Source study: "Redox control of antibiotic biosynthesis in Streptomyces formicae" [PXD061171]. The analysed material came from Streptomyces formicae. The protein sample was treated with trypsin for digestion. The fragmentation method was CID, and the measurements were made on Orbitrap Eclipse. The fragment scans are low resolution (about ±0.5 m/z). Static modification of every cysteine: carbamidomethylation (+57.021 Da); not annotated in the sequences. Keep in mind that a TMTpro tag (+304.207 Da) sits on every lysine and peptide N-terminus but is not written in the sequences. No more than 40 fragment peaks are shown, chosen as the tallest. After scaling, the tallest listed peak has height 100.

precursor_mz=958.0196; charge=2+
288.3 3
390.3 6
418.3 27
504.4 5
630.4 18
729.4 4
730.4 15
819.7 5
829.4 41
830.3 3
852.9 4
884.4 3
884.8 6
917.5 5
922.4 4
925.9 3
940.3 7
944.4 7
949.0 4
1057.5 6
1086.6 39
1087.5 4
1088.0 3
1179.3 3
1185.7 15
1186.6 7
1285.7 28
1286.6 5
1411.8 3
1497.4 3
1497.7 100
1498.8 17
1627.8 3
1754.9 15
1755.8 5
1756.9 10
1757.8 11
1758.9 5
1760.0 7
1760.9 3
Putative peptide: LPDVELDVPESELR
Reliability: 99%
Not ruled out: -
Chemical formula: C78[13C]7H140N18[15N]2O29
Error: -1.3 ppm
Protein: Putative cytochrome P450 (KY5_1426c, A0A291Q4Q3)
Location: 391-404
Organism: Streptomyces formicae
Neutral mass: 1914.025 Da
Residues the ladder does not order: P2-D3, P9-E10, S11-E12, L13-R14
Fragment ions: 288.3 [y2]; 390.3 [a1]; 418.3 [b1]; 504.4 [y4]; 630.4 [b3]; 729.4 [b4]; 730.4 [y6]; 829.4 [y7]; 830.3 [y7 13C]; 944.4 [y8]; 949.0 [parent-H2O^2]; 1057.5 [y9]; 1086.6 [b7]; 1087.5 [b7 13C]; 1185.7 [b8]; 1285.7 [y11]; 1286.6 [y11 13C]; 1411.8 [b10]; 1497.7 [y13]; 1627.8 [b12]